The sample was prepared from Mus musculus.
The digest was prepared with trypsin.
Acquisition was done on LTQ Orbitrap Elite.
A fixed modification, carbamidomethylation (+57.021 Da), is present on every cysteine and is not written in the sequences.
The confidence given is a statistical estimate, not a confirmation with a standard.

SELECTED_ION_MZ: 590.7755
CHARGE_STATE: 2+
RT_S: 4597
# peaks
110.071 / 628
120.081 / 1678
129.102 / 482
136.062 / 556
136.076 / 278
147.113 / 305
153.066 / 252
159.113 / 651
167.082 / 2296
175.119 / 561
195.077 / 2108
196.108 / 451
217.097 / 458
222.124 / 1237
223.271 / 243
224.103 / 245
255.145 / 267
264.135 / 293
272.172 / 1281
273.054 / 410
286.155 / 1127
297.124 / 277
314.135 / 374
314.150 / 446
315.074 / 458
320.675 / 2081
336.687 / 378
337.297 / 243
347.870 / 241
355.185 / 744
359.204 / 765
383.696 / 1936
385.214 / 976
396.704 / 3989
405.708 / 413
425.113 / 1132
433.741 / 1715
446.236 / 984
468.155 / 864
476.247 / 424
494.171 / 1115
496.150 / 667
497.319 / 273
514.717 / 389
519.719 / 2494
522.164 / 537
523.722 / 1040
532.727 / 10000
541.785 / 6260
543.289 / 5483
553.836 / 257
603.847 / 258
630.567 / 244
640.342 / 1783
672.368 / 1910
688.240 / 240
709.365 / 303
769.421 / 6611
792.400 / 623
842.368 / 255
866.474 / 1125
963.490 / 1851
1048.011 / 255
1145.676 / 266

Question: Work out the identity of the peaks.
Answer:
mz,ion
147.11,y1 +K
476.25,y5
672.37,y7 +PV
336.69,y7++
769.42,y8 +P
385.21,y8++
866.47,y9 +P
433.74,y9++
315.07,b2 +FS[+79.9663]
129.10,y1-H2O
217.10,b2-H3PO4
314.15,b3-H3PO4
541.79,prec-H3PO4++
120.08,imm. F

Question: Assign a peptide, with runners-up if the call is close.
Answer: FS[+79.9663]PPPVGGQSK (confidence 99%)

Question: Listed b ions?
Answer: b2.

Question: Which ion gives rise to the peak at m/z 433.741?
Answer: m/z 433.741: y9++, the last 9 residues (PPPVGGQSK), charge 2+.